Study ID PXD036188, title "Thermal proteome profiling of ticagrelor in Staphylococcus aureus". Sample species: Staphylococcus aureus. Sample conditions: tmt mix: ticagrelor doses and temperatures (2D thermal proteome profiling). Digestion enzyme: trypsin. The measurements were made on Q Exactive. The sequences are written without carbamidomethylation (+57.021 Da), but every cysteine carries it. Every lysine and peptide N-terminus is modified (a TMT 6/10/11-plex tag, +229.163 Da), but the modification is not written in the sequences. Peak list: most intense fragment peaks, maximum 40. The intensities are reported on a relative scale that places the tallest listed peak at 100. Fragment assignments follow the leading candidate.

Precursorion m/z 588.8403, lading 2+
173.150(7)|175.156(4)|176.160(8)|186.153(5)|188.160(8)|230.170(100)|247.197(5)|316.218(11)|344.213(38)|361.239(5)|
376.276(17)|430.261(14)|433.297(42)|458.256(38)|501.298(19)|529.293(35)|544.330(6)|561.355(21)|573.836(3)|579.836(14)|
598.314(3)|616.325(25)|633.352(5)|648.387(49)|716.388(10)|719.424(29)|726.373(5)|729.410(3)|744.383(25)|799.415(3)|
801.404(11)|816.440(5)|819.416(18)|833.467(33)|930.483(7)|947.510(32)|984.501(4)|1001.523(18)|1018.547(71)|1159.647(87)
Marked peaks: 376.276 (y1 +K) | 433.297 (y2 +G) | 561.355 (y3 +Q) | 648.387 (y4 +S) | 719.424 (y5 +A) | 833.467 (y6 +N) | 344.213 (b1 +N) | 458.256 (b2 +N) | 529.293 (b3 +A) | 616.325 (b4 +S) | 744.383 (b5 +Q) | 801.404 (b6 +G) | 544.330 (y3-17) | 816.440 (y6-17) | 598.314 (b4-18) | 726.373 (b5-18) | 316.218 (a1) | 430.261 (a2) | 501.298 (a3) | 716.388 (a5) | 579.836 (prec-18^2+) | 230.170 (intact tag)
Call: NNASQGK
Certainty: 99%
Mass error: -0.3 ppm
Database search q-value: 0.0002
Residues the ladder does not order: none